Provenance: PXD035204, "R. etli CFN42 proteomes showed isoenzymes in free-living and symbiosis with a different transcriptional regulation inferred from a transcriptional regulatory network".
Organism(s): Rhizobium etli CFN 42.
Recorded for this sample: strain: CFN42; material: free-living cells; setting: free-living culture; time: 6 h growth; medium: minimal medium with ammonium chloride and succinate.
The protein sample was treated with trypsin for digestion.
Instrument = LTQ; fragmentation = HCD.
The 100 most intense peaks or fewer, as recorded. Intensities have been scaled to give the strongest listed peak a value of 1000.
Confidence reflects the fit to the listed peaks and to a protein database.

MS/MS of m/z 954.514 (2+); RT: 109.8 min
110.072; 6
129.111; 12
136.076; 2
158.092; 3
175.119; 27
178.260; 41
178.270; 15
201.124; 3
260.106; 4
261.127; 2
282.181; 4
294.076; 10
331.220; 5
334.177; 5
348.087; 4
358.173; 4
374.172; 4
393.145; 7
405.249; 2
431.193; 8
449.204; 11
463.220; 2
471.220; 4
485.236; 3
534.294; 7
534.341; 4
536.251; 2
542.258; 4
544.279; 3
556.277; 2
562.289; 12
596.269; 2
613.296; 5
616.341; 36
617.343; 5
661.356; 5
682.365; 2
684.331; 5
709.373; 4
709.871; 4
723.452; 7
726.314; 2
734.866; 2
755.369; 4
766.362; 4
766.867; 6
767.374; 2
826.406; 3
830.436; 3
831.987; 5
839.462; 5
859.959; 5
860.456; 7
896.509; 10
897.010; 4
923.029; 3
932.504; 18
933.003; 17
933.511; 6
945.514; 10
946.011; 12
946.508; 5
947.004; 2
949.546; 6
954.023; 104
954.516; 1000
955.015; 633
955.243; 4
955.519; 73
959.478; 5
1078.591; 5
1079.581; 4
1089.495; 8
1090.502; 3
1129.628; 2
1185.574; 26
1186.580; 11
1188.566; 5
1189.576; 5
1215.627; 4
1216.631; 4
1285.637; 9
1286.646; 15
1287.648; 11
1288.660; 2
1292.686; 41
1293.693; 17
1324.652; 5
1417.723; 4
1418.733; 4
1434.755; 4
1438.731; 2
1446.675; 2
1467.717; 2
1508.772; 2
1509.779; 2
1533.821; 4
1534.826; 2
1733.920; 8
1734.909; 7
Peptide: TAPLAIRPEEVDAAVAER
ID confidence: secure
Modifications: none
Elemental formula: C82H138N24O28
Theoretical neutral mass: 1907.0112 Da
Intensity explained: 81%
Bonds covered: 8 of 17
Protein's organism: Rhizobium etli
Peptide ends: one end was not made by the enzyme
Annotated peaks: 158.09 = y1-NH3; 175.12 = y1; 282.18 = int APL; 358.17 = y3-NH3; 536.25 = y10-NH3++; 616.34 = y6; 617.34 = y6 isotope; 682.37 = b13++; 709.37 = b14-NH3++; 709.87 = b14-NH3++ isotope; 723.45 = b7; 830.44 = y8; 859.96 = y16-NH3++; 860.46 = y16-NH3++ isotope; 945.51 = parent-H2O++; 946.01 = parent-H2O++ isotope; 946.51 = parent-H2O++ 2nd isotope; 947.00 = parent-H2O++ 3rd isotope; 949.55 = b9; 954.52 = parent++; 955.02 = parent++ isotope; 955.52 = parent++ 2nd isotope; 959.48 = y9; 1078.59 = b10; 1185.57 = y11; 1186.58 = y11 isotope; 1292.69 = b12; 1293.69 = b12 isotope; 1324.65 = y12-NH3; 1417.72 = b14-NH3; 1418.73 = b14-NH3 isotope; 1434.76 = b14; 1508.77 = y14-NH3; 1509.78 = y14-NH3 isotope; 1533.82 = b15; 1534.83 = b15 isotope; 1733.92 = b17; 1734.91 = b17 isotope